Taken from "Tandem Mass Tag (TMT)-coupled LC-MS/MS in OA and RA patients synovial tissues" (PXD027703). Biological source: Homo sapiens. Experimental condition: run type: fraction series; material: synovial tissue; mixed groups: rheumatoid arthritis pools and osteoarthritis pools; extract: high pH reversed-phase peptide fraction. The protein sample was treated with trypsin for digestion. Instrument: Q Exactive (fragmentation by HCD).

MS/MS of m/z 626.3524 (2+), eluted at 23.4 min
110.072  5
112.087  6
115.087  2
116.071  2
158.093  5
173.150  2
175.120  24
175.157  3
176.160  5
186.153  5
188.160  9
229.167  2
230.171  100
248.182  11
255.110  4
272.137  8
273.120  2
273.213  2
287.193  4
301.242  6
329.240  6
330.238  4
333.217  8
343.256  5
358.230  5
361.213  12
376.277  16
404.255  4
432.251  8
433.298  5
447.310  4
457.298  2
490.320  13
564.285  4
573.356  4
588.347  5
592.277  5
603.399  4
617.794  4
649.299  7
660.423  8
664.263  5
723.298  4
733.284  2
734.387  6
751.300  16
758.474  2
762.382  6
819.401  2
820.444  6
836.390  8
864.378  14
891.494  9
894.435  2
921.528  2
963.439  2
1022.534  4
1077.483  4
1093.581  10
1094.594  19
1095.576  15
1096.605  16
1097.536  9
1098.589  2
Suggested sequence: [TMT6plex]-MAC[Carbamidomethyl]GLGGK[TMT6plex] (very strong)
Modifications: a TMT 6/10/11-plex tag on the N-terminus, carbamidomethylation on C3 and a TMT 6/10/11-plex tag on K8 | Calculated mass: 1250.6881 Da | Matched intensity: 44% | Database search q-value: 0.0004 | Species: Homo sapiens | Observed mass: 1250.690 Da | Order not fixed by the main ion series: none
Peak assignments: 230.171 tag ion, 333.217 a1, 361.213 b1, 376.277 y1, 404.255 a2, 432.251 b2, 433.298 y2, 490.320 y3, 564.285 a3, 592.277 b3, 603.399 y4, 649.299 b4, 660.423 y5, 734.387 a5, 762.382 b5, 819.401 b6, 820.444 y6, 891.494 y7